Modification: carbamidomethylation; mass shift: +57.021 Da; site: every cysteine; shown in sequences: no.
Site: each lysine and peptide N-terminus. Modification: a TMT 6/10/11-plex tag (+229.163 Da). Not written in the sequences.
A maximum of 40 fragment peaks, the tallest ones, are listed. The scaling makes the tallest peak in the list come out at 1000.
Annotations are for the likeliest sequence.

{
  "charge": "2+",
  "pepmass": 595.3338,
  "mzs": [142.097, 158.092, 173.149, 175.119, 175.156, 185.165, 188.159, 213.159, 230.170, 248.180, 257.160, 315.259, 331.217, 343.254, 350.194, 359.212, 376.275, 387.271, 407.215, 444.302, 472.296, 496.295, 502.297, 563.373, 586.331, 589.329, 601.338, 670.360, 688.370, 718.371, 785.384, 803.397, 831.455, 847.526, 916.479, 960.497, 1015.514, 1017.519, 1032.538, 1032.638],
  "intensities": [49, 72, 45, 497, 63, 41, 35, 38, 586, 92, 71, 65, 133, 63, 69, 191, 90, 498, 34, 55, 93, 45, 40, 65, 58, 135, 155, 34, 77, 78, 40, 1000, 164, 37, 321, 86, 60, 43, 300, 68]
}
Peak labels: y1+ +R = 175.12, y3+ +LV = 387.27, y4+ +D = 502.30, y5+ +S = 589.33, y6+ +E = 718.37, y7+ +L = 831.46, b1+ +E = 359.21, b2+ +L = 472.30, b3+ +E = 601.34, b4+ +S = 688.37, b5+ +D = 803.40, b6+ +L = 916.48, y1-NH3+ = 158.09, y2-NH3+ = 257.16, b4-H2O+ = 670.36, b5-H2O+ = 785.38, a1+ = 331.22, a2+ = 444.30, p-H2O++ = 586.33, int. LV-CO = 185.17, int. LV = 213.16, tag ion = 230.17
Best candidate: ELESDLVR (confident)
PTMs: only the fixed ones
Elemental formula: C48[13C]4H89N12[15N]O18
Explained intensity: 77%
Backbone bonds with an ion: 7 of 7
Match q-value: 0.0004
Protein match: Golgin subfamily A member 4 (Golga4, Q91VW5)
Measured neutral mass: 1188.653 Da
Residues whose order the peaks leave open: none

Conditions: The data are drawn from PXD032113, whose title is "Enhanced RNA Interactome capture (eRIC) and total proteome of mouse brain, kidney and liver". The specimen is from Mus musculus. Experimental condition: strain: C57BL/6J; genotype: wild type. For digestion, trypsin was used. Instrument used: Orbitrap Fusion Lumos.